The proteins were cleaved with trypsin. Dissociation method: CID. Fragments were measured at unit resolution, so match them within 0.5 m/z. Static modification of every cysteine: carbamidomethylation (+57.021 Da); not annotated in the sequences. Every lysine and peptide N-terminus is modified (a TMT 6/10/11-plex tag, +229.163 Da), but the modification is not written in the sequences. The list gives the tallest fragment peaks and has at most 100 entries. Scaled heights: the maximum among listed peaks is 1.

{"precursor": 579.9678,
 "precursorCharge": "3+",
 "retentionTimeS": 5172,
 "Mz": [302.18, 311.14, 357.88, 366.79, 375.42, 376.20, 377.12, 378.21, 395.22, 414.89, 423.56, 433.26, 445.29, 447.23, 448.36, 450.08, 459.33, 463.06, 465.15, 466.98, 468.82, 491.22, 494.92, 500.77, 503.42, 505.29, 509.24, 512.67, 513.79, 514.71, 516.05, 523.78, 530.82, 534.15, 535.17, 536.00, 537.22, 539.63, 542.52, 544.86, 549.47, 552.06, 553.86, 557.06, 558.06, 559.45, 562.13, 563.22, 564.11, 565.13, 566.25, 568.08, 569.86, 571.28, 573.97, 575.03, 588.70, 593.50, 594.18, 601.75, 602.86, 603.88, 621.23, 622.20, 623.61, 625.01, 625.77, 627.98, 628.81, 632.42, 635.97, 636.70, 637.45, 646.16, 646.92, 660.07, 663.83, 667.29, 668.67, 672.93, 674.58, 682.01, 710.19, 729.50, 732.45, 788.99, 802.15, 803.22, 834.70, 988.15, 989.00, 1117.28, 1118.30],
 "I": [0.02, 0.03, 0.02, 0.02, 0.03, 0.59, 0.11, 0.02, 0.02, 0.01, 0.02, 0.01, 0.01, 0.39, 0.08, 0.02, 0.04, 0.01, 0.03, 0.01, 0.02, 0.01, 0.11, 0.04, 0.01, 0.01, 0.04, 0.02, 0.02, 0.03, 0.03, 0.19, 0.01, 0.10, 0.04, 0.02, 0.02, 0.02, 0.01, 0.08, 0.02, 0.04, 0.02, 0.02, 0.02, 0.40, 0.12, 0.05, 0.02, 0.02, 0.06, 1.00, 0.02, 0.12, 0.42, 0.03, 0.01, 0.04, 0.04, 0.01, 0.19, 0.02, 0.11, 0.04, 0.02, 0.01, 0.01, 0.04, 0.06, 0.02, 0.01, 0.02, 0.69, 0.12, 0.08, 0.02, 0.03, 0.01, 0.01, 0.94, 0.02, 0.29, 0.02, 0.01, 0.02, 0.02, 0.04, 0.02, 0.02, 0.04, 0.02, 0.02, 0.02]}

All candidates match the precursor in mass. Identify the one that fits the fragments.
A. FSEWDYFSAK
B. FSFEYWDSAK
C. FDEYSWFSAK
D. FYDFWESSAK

Answer: D
A count of matched b and y ions gives 6 for A, 6 for B, 8 for C and 11 for D.

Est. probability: 0.99
Peak annotations:
376.20  y1 +K
447.23  y2 +A
534.15  y3 +S
621.23  y4 +S
311.14  y4 2+
802.15  b4
494.92  b5 2+ +W
1117.28  b6 +E
559.45  b6 2+
602.86  b7 2+ +S
646.16  b8 2+ +S
682.01  b9 2+ +A
637.45  b8-H2O 2+
672.93  b9-H2O 2+
573.97  precursor-H2O 3+
448.36  y2 isotope
535.17  y3 isotope
622.20  y4 isotope
803.22  b4 isotope
1118.30  b6 isotope